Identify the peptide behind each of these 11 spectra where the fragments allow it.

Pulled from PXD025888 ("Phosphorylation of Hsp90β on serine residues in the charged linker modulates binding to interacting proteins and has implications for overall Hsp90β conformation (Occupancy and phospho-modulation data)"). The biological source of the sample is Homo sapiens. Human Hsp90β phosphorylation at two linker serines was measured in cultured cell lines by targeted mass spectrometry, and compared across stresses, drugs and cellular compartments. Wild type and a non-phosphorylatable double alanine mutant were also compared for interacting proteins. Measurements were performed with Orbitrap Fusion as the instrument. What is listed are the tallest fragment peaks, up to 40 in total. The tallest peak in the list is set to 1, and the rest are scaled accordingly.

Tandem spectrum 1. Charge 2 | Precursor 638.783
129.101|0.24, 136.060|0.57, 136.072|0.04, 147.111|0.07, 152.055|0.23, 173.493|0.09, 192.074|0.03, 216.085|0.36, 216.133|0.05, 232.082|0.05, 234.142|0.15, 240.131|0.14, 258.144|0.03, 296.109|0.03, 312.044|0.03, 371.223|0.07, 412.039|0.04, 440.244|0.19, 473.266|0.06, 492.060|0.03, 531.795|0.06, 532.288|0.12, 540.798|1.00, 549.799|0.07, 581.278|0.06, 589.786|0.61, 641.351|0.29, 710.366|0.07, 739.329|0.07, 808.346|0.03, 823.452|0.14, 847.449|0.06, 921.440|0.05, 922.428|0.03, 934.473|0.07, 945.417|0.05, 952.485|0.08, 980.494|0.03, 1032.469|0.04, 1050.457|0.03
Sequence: KELS[Phospho]PAGS[Phospho]ISK
Probability correct: 0.90
Alternative assignments: KELS[Phospho]PAGSIS[Phospho]K [0.10]
Localization is not certain.
Fragment annotation (best match):
129.101|0.24 [y1-H2O], 136.060|0.57 [n/a], 136.072|0.04 [n/a], 147.111|0.07 [y1], 152.055|0.23 [n/a], 173.493|0.09 [n/a], 192.074|0.03 [n/a], 216.085|0.36 [n/a], 216.133|0.05 [y2-H2O], 232.082|0.05 [n/a], 234.142|0.15 [y2], 240.131|0.14 [b2-H2O], 258.144|0.03 [b2], 296.109|0.03 [n/a], 312.044|0.03 [n/a], 371.223|0.07 [b3], 412.039|0.04 [n/a], 440.244|0.19 [b4-H3PO4], 473.266|0.06 [y5-H3PO4], 492.060|0.03 [n/a], 531.795|0.06 [n/a], 532.288|0.12 [n/a], 540.798|1.00 [n/a], 549.799|0.07 [n/a], 581.278|0.06 [n/a], 589.786|0.61 [p-H3PO4^2+], 641.351|0.29 [y7-H3PO4], 710.366|0.07 [n/a], 739.329|0.07 [y7], 808.346|0.03 [y8-H3PO4], 823.452|0.14 [n/a], 847.449|0.06 [n/a], 921.440|0.05 [y9-H3PO4], 922.428|0.03 [y9-H3PO4 iso1], 934.473|0.07 [n/a], 945.417|0.05 [n/a], 952.485|0.08 [n/a], 980.494|0.03 [n/a], 1032.469|0.04 [b10-H3PO4], 1050.457|0.03 [n/a]

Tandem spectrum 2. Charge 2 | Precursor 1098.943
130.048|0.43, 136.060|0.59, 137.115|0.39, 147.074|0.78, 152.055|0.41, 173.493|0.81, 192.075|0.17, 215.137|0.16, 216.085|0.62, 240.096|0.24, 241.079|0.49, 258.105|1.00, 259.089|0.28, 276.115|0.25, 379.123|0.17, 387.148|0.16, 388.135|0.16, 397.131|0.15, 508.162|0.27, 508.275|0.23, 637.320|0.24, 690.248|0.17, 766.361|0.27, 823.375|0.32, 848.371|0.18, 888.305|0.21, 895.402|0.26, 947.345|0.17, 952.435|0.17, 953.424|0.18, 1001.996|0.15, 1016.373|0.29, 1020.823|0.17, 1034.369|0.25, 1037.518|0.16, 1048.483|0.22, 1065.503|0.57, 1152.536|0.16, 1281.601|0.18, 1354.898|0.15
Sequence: LEK[Label:13C(6)15N(2)]EEEEGISQES[Phospho]SEEEQ
Probability correct: 0.60
Alternative assignments: LEK[Label:13C(6)15N(2)]EEEEGISQESS[Phospho]EEEQ [0.35]
Localization is not certain.
Fragment annotation (best match):
130.048|0.43 [y1-NH3], 136.060|0.59 [n/a], 137.115|0.39 [n/a], 147.074|0.78 [y1], 152.055|0.41 [n/a], 173.493|0.81 [n/a], 192.075|0.17 [n/a], 215.137|0.16 [a2], 216.085|0.62 [n/a], 240.096|0.24 [n/a], 241.079|0.49 [n/a], 258.105|1.00 [y2-H2O], 259.089|0.28 [y2-NH3], 276.115|0.25 [y2], 379.123|0.17 [n/a], 387.148|0.16 [y3-H2O], 388.135|0.16 [internal EEE], 397.131|0.15 [n/a], 508.162|0.27 [n/a], 508.275|0.23 [b4], 637.320|0.24 [b5], 690.248|0.17 [y6-H3PO4], 766.361|0.27 [b6], 823.375|0.32 [n/a], 848.371|0.18 [n/a], 888.305|0.21 [n/a], 895.402|0.26 [b7], 947.345|0.17 [y8-H3PO4], 952.435|0.17 [n/a], 953.424|0.18 [n/a], 1001.996|0.15 [n/a], 1016.373|0.29 [n/a], 1020.823|0.17 [n/a], 1034.369|0.25 [y9-H3PO4], 1037.518|0.16 [a9], 1048.483|0.22 [b9-NH3], 1065.503|0.57 [b9], 1152.536|0.16 [b10], 1281.601|0.18 [n/a], 1354.898|0.15 [n/a]

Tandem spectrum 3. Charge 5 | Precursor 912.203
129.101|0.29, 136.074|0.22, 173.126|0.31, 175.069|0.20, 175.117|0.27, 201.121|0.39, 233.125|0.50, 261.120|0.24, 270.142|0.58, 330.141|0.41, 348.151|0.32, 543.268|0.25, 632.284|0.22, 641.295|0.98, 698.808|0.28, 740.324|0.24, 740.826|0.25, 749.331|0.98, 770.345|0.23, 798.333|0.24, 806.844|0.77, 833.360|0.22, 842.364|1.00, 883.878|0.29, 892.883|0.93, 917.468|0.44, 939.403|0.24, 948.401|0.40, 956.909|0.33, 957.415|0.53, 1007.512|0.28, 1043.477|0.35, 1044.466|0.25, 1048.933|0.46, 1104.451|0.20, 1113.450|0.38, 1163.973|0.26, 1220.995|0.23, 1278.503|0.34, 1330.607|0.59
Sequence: unidentified

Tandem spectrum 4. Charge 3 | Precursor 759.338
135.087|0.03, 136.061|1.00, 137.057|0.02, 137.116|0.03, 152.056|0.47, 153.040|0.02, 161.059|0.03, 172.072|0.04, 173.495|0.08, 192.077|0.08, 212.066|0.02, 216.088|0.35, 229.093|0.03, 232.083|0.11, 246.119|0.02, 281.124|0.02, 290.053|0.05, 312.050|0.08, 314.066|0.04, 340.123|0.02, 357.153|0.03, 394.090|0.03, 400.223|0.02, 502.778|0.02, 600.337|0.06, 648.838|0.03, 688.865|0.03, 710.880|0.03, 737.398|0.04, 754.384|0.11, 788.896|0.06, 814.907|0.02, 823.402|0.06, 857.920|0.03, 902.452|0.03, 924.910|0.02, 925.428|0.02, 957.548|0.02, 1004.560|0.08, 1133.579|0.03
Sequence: NGGQASSS[Phospho]PNYEGPLHSLQSR[Label:13C(6)15N(4)]
Probability correct: 0.90
Fragment annotation:
135.087|0.03 [n/a], 136.061|1.00 [n/a], 137.057|0.02 [n/a], 137.116|0.03 [n/a], 152.056|0.47 [n/a], 153.040|0.02 [n/a], 161.059|0.03 [n/a], 172.072|0.04 [b2], 173.495|0.08 [n/a], 192.077|0.08 [n/a], 212.066|0.02 [b3-NH3], 216.088|0.35 [n/a], 229.093|0.03 [b3], 232.083|0.11 [n/a], 246.119|0.02 [n/a], 281.124|0.02 [n/a], 290.053|0.05 [n/a], 312.050|0.08 [n/a], 314.066|0.04 [n/a], 340.123|0.02 [b4-NH3], 357.153|0.03 [b4], 394.090|0.03 [n/a], 400.223|0.02 [y3], 502.778|0.02 [y9^2+], 600.337|0.06 [y5], 648.838|0.03 [y11^2+], 688.865|0.03 [n/a], 710.880|0.03 [n/a], 737.398|0.04 [y6], 754.384|0.11 [y13^2+], 788.896|0.06 [y14-H3PO4^2+], 814.907|0.02 [n/a], 823.402|0.06 [n/a], 857.920|0.03 [n/a], 902.452|0.03 [n/a], 924.910|0.02 [y16^2+], 925.428|0.02 [n/a], 957.548|0.02 [n/a], 1004.560|0.08 [y9], 1133.579|0.03 [y10]

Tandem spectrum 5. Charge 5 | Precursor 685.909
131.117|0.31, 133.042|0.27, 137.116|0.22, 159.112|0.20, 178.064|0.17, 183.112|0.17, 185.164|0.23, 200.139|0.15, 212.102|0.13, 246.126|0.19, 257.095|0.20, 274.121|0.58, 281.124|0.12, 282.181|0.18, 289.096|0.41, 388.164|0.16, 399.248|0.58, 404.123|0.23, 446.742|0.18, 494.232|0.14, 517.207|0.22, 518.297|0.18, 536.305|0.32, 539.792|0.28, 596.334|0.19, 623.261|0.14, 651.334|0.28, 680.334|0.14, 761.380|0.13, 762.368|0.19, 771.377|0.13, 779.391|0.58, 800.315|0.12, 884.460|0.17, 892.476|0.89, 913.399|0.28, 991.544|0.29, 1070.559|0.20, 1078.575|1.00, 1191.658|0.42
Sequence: none found

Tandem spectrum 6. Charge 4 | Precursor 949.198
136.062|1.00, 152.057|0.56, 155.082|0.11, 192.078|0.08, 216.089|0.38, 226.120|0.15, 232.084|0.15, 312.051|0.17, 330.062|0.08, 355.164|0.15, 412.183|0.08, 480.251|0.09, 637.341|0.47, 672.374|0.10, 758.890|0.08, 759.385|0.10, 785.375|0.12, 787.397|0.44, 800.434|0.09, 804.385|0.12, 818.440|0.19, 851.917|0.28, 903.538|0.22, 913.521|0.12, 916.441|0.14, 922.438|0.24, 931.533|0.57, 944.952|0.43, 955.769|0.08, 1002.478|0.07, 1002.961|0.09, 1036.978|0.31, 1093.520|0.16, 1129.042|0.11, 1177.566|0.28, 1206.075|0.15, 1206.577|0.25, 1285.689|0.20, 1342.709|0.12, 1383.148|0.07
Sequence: not identified

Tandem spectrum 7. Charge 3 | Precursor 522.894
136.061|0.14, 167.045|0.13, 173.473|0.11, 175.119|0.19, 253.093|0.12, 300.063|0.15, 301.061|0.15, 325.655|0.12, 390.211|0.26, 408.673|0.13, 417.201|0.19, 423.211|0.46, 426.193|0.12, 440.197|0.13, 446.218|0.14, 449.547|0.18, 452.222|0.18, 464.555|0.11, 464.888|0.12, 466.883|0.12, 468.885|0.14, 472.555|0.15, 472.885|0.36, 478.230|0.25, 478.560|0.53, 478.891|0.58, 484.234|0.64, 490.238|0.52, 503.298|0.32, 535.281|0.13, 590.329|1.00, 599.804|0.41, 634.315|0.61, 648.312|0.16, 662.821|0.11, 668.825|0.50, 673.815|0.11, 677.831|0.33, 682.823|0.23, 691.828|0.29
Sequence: NSS[Phospho]EREGHSINTR
Probability correct: 0.95
Fragment annotation:
136.061|0.14 [n/a], 167.045|0.13 [n/a], 173.473|0.11 [n/a], 175.119|0.19 [y1], 253.093|0.12 [n/a], 300.063|0.15 [n/a], 301.061|0.15 [n/a], 325.655|0.12 [n/a], 390.211|0.26 [y3], 408.673|0.13 [n/a], 417.201|0.19 [n/a], 423.211|0.46 [n/a], 426.193|0.12 [n/a], 440.197|0.13 [n/a], 446.218|0.14 [n/a], 449.547|0.18 [n/a], 452.222|0.18 [internal HSIN], 464.555|0.11 [n/a], 464.888|0.12 [n/a], 466.883|0.12 [n/a], 468.885|0.14 [n/a], 472.555|0.15 [n/a], 472.885|0.36 [n/a], 478.230|0.25 [n/a], 478.560|0.53 [n/a], 478.891|0.58 [n/a], 484.234|0.64 [n/a], 490.238|0.52 [p-H3PO4^3+], 503.298|0.32 [y4], 535.281|0.13 [y9^2+], 590.329|1.00 [y5], 599.804|0.41 [y10^2+], 634.315|0.61 [y11-H3PO4^2+], 648.312|0.16 [n/a], 662.821|0.11 [n/a], 668.825|0.50 [n/a], 673.815|0.11 [n/a], 677.831|0.33 [y12-H3PO4^2+], 682.823|0.23 [n/a], 691.828|0.29 [n/a]

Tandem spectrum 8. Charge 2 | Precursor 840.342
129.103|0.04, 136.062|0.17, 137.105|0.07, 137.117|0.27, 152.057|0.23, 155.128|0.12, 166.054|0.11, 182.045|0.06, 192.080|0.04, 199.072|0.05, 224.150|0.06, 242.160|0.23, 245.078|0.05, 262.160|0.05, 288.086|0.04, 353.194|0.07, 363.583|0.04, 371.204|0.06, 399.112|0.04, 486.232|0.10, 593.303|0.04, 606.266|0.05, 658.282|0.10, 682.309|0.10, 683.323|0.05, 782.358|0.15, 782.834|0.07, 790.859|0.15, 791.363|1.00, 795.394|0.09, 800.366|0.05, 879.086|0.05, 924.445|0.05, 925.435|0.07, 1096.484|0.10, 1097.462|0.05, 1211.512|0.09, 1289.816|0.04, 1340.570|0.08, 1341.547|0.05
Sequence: SER[Label:13C(6)15N(4)]TES[Phospho]LEGDDESK[Label:13C(6)15N(2)]
Probability correct: 0.55
Alternative assignments: S[Phospho]ER[Label:13C(6)15N(4)]TESLEGDDESK[Label:13C(6)15N(2)] [0.25]; SER[Label:13C(6)15N(4)]T[Phospho]ESLEGDDESK[Label:13C(6)15N(2)] [0.20]
Localization is not certain.
Fragment annotation (best match):
129.103|0.04 [n/a], 136.062|0.17 [n/a], 137.105|0.07 [n/a], 137.117|0.27 [y1-H2O], 152.057|0.23 [n/a], 155.128|0.12 [y1], 166.054|0.11 [n/a], 182.045|0.06 [n/a], 192.080|0.04 [n/a], 199.072|0.05 [b2-H2O], 224.150|0.06 [y2-H2O], 242.160|0.23 [y2], 245.078|0.05 [internal DE], 262.160|0.05 [n/a], 288.086|0.04 [internal GDD], 353.194|0.07 [y3-H2O], 363.583|0.04 [n/a], 371.204|0.06 [y3], 399.112|0.04 [n/a], 486.232|0.10 [y4], 593.303|0.04 [n/a], 606.266|0.05 [b11-H3PO4^2+], 658.282|0.10 [y6], 682.309|0.10 [b6-H3PO4], 683.323|0.05 [y12-H3PO4^2+], 782.358|0.15 [n/a], 782.834|0.07 [n/a], 790.859|0.15 [n/a], 791.363|1.00 [p-H3PO4^2+], 795.394|0.09 [b7-H3PO4], 800.366|0.05 [n/a], 879.086|0.05 [n/a], 924.445|0.05 [n/a], 925.435|0.07 [n/a], 1096.484|0.10 [b10-H3PO4], 1097.462|0.05 [n/a], 1211.512|0.09 [b11-H3PO4], 1289.816|0.04 [n/a], 1340.570|0.08 [n/a], 1341.547|0.05 [n/a]

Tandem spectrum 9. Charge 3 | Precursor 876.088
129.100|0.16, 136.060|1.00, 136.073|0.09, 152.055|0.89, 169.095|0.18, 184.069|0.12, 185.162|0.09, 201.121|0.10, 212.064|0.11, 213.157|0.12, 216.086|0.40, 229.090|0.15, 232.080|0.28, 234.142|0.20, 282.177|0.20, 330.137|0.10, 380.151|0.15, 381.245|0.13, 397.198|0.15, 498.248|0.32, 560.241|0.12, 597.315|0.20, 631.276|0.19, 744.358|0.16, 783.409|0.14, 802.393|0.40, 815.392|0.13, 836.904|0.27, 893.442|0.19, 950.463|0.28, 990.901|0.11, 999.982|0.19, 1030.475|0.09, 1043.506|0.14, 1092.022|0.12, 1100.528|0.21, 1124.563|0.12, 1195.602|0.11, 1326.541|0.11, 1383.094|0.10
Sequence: LSQNSVNLS[Phospho]PSSHANNLSVVTYSK
Probability correct: 0.98
Fragment annotation:
129.100|0.16 [y1-H2O], 136.060|1.00 [n/a], 136.073|0.09 [Y immonium], 152.055|0.89 [n/a], 169.095|0.18 [n/a], 184.069|0.12 [n/a], 185.162|0.09 [n/a], 201.121|0.10 [b2], 212.064|0.11 [n/a], 213.157|0.12 [n/a], 216.086|0.40 [n/a], 229.090|0.15 [n/a], 232.080|0.28 [n/a], 234.142|0.20 [y2], 282.177|0.20 [n/a], 330.137|0.10 [internal SQN], 380.151|0.15 [n/a], 381.245|0.13 [n/a], 397.198|0.15 [y3], 498.248|0.32 [y4], 560.241|0.12 [n/a], 597.315|0.20 [y5], 631.276|0.19 [n/a], 744.358|0.16 [n/a], 783.409|0.14 [y7], 802.393|0.40 [y15^2+], 815.392|0.13 [n/a], 836.904|0.27 [y16-H3PO4^2+], 893.442|0.19 [y17-H3PO4^2+], 950.463|0.28 [y18-H3PO4^2+], 990.901|0.11 [n/a], 999.982|0.19 [y19-H3PO4^2+], 1030.475|0.09 [n/a], 1043.506|0.14 [y20-H3PO4^2+], 1092.022|0.12 [n/a], 1100.528|0.21 [y21-H3PO4^2+], 1124.563|0.12 [y10], 1195.602|0.11 [y11], 1326.541|0.11 [n/a], 1383.094|0.10 [n/a]

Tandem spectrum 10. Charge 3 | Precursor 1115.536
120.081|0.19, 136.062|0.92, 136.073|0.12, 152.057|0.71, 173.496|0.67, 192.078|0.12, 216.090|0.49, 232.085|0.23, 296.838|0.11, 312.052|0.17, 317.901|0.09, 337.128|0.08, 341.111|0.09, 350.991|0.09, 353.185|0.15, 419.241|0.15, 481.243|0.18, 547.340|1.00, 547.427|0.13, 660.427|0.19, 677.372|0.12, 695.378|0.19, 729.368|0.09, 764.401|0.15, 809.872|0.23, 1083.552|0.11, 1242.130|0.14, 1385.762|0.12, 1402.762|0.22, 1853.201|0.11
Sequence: no reliable match

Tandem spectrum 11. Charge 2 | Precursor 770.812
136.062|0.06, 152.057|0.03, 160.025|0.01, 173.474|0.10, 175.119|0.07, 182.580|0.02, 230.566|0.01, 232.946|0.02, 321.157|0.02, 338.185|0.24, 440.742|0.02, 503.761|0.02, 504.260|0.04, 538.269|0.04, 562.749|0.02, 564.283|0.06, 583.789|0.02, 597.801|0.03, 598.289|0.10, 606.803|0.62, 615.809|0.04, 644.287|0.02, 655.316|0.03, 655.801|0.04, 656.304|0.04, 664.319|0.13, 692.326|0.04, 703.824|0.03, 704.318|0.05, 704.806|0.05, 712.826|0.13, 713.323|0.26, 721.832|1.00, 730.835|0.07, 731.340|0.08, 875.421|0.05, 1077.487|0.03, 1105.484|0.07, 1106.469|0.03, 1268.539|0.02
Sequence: DDHS[Phospho]ASRQPEYR
Probability correct: 0.85
Alternative assignments: DDHSAS[Phospho]RQPEYR [0.10]
Localization is not certain.
Fragment annotation (best match):
136.062|0.06 [n/a], 152.057|0.03 [n/a], 160.025|0.01 [n/a], 173.474|0.10 [n/a], 175.119|0.07 [y1], 182.580|0.02 [n/a], 230.566|0.01 [n/a], 232.946|0.02 [n/a], 321.157|0.02 [y2-NH3], 338.185|0.24 [y2], 440.742|0.02 [n/a], 503.761|0.02 [y8^2+], 504.260|0.04 [n/a], 538.269|0.04 [y9-H3PO4^2+], 562.749|0.02 [n/a], 564.283|0.06 [y4], 583.789|0.02 [n/a], 597.801|0.03 [n/a], 598.289|0.10 [n/a], 606.803|0.62 [y10-H3PO4^2+], 615.809|0.04 [n/a], 644.287|0.02 [n/a], 655.316|0.03 [n/a], 655.801|0.04 [y10^2+], 656.304|0.04 [y10^2+ iso1], 664.319|0.13 [y11-H3PO4^2+], 692.326|0.04 [y5], 703.824|0.03 [n/a], 704.318|0.05 [y11-H2O^2+], 704.806|0.05 [y11-NH3^2+], 712.826|0.13 [n/a], 713.323|0.26 [y11^2+], 721.832|1.00 [p-H3PO4^2+], 730.835|0.07 [n/a], 731.340|0.08 [n/a], 875.421|0.05 [n/a], 1077.487|0.03 [n/a], 1105.484|0.07 [b10-H3PO4], 1106.469|0.03 [b10-H3PO4 iso1], 1268.539|0.02 [b11-H3PO4]